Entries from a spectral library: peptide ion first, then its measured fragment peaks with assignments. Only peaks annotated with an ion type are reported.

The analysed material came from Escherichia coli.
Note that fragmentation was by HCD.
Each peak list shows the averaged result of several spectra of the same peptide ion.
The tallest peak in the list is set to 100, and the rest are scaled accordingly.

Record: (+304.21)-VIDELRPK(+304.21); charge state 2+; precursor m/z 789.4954
305.210[53] <tag ion>
404.279[100] <b1+>
517.364[20] <b2+>
548.369[36] <y2+>
632.392[25] <b3+>
817.557[27] <y4+>
946.599[34] <y5+>
1061.627[32] <y6+>
1174.712[79] <y7+>
Reliability: 99%